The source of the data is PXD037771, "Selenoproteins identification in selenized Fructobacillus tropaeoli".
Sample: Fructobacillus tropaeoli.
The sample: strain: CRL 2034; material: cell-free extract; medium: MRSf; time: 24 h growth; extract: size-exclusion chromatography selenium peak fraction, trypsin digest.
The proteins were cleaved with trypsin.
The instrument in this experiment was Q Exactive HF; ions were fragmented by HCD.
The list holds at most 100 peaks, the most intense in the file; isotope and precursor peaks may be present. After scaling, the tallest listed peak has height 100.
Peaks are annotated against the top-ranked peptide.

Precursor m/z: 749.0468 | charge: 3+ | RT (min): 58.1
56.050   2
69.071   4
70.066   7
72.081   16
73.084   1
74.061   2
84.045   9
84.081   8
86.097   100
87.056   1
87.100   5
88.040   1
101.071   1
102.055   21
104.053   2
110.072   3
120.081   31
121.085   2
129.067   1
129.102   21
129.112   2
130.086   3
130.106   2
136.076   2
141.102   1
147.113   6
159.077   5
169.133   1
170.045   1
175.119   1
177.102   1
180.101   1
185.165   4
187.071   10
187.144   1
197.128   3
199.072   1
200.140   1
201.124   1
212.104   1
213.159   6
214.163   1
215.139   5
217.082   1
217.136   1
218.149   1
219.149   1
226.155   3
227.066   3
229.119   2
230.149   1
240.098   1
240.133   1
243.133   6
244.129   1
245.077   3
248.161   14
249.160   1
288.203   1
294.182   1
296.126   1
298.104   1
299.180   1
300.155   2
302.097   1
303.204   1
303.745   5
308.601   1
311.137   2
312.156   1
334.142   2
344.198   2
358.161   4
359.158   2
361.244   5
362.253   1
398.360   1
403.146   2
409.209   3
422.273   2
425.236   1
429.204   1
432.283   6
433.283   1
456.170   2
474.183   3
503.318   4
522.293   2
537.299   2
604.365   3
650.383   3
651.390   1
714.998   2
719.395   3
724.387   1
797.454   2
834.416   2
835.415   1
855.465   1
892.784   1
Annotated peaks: 147.11 = y1 +K, 74.06 = y1(2+), 248.16 = y2 +T, 361.24 = y3 +I, 432.28 = y4 +A, 503.32 = y5 +A, 604.37 = y6 +T, 719.40 = y7 +D, 834.42 = y8 +D, 226.16 = b2 +KP, 422.27 = b4 +PV, 537.30 = b5 +D, 650.38 = b6 +L, 797.45 = b7 +F, 129.10 = y1-H2O, 130.09 = y1-NH3, 230.15 = y2-H2O, 159.08 = internal-GE-CO, 169.13 = internal-PV-CO, 187.07 = internal-GE, 187.14 = internal-IT-CO, 197.13 = internal-PV, 199.07 = internal-DT-H2O, 201.12 = internal-DL-CO, 215.14 = internal-IT, 217.08 = internal-DT, 227.07 = internal-ED-H2O, 229.12 = internal-DL, 243.13 = internal-EI, 244.13 = internal-TAA, 245.08 = internal-ED, 294.18 = internal-PPV, 300.16 = internal-GEI, 302.10 = internal-DAD, 312.16 = internal-PVD, 334.14 = internal-FGE, 358.16 = internal-IED, 359.16 = internal-DTAA, 403.15 = internal-ADDT, 409.21 = internal-PPVD, 425.24 = internal-PVDL, 522.29 = internal-PPVDL, 70.07 = imm(P), 72.08 = imm(V), 84.05 = imm(E-H2O), 84.08 = imm(K-NH3), 86.10 = imm(L/I), 88.04 = imm(D), 102.06 = imm(E), 120.08 = imm(F), 73.08 = imm(V) iso1, 87.10 = imm(L/I) iso1, 121.09 = imm(F) iso1, 130.11 = y1-H2O iso1, 433.28 = y4 iso1, 651.39 = b6 iso1, 835.42 = y8 iso1
Likeliest peptide: KPPVDLFGEIEDADDTAAITK
Assignment confidence: 99%
Modified residues: none
Formula: C99H157N23O36
Theoretical neutral mass: 2244.1162 Da
Share of listed intensity explained: 83%
Backbone bonds with an ion: 13 of 20
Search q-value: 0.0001
Observed mass: 2244.119 Da